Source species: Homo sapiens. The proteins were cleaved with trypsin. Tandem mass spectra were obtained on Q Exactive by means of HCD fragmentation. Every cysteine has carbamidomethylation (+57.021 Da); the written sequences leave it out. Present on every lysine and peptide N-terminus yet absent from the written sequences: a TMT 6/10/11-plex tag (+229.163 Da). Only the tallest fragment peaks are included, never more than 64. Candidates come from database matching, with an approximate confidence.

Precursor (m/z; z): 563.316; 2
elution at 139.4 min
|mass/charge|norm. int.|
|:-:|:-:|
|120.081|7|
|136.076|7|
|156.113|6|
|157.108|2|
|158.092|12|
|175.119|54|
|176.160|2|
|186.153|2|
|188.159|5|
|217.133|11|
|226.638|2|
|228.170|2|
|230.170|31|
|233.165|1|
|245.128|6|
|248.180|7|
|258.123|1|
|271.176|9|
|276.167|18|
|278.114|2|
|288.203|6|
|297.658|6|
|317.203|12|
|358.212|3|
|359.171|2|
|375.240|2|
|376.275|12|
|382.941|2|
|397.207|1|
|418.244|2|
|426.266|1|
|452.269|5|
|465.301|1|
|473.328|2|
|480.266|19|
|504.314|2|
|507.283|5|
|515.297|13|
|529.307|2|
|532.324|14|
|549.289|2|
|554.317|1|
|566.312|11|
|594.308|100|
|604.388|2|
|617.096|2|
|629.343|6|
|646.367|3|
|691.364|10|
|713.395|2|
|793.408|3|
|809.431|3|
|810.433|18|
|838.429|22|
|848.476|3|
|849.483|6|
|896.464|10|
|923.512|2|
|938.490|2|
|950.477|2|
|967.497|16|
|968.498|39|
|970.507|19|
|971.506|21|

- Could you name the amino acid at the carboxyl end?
  Residue: arginine (R).

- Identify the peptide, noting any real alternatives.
  SYNPFLR (0.99)

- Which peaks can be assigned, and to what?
  F immonium 120.081, Y immonium 136.076, y1-H2O 157.108, y1-NH3 158.092, y1 175.119, int PF-CO 217.133, tag ion 230.170, int PF 245.128, y2-NH3 271.176, int YN 278.114, y2 288.203, b1 317.203, int PFL 358.212, int NPF 359.171, y3-NH3 418.244, a2 452.269, b2 480.266, y4-NH3 515.297, y4 532.324, a3 566.312, b3 594.308, y5-NH3 629.343, y5 646.367, b4 691.364, y6 809.431, a5 810.433, b5 838.429

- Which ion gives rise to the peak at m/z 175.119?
  The ion at m/z 175.119 is y1, corresponding to the last residue (R), charge 1+.

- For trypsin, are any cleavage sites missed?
  No site was missed.

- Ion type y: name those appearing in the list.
  y1, y2, y4, y5 and y6.

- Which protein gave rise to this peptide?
  Probable thioesterase PNKD (PNKD, Q8N490), residues 338 to 344.